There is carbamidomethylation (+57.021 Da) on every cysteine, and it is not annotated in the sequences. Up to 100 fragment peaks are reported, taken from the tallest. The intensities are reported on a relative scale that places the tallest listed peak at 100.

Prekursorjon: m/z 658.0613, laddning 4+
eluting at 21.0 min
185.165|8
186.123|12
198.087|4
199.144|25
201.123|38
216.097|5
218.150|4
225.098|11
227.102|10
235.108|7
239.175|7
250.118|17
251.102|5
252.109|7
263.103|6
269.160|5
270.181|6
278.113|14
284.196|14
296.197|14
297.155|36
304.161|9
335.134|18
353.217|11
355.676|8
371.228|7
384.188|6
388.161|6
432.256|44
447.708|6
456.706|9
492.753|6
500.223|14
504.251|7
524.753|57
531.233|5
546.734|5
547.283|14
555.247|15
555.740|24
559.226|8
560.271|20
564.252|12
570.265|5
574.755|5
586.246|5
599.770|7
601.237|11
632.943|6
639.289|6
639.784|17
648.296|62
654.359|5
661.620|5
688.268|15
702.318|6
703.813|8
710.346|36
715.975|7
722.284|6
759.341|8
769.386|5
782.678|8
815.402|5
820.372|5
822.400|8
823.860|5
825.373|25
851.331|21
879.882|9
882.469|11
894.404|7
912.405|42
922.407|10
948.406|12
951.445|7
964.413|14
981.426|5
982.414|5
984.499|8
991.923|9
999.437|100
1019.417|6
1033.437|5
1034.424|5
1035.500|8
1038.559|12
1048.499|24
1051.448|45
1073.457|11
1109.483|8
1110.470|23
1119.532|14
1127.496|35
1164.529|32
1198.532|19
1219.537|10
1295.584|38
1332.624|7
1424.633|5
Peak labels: 304.161 (y2 +ER) | 432.256 (y3 +K) | 547.283 (y4 +D) | 710.346 (y5 +Y) | 355.676 (y5²⁺) | 825.373 (y6 +D) | 912.405 (y7 +S) | 456.706 (y7²⁺) | 999.437 (y8 +S) | 500.223 (y8²⁺) | 1127.496 (y9 +Q) | 564.252 (y9²⁺) | 1198.532 (y10 +A) | 599.770 (y10²⁺) | 1295.584 (y11 +P) | 648.296 (y11²⁺) | 1424.633 (y12 +E) | 879.882 (y15²⁺ +NGY) | 948.406 (y16²⁺ +H) | 991.923 (y17²⁺ +S) | 661.620 (y17³⁺) | 1073.457 (y18²⁺ +Y) | 715.975 (y18³⁺) | 782.678 (y20³⁺ +SI) | 820.372 (y21³⁺ +I) | 284.196 (b3 +AVI) | 371.228 (b4 +S) | 981.426 (y8-H2O) | 982.414 (y8-NH3) | 1109.483 (y9-H2O) | 1110.470 (y9-NH3) | 555.247 (y9-H2O²⁺) | 555.740 (y9-NH3²⁺) | 639.289 (y11-H2O²⁺) | 639.784 (y11-NH3²⁺) | 703.813 (y12-H2O²⁺) | 353.217 (b4-H2O) | 1219.537 (b22-NH3²⁺) | 198.087 (int QS-H2O) | 201.123 (int IS) | 216.097 (int QS) | 225.098 (int SH) | 227.102 (int EP) | 251.102 (int YS) | 252.109 (int HN) | 297.155 (int PAQ) | 335.134 (int NGY) | 384.188 (int PAQS) | 388.161 (int YSH) | 586.246 (int PAQSSD)
Sequences that fit:
* AVISIYSHNGYEPAQSSDYDKER | 0.99
Mods: none
Molecular formula: C114H169N31O41
Calculated monoisotopic mass: 2628.2092 Da
Precursor error: +2.6 ppm
Cleavages seen: 18 of 22
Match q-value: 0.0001
Measured neutral mass: 2628.216 Da

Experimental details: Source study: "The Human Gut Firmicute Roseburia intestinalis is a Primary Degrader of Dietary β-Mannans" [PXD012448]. The sample material stems from Roseburia intestinalis L1-82. Recorded for this sample: strain: L1-82; genome: PRJNA30005; medium: YCFA with 0.5% glucose; time: mid-exponential phase. Enzymatic digestion was performed using trypsin. Fragmentation was carried out by HCD, with Q Exactive as the instrument.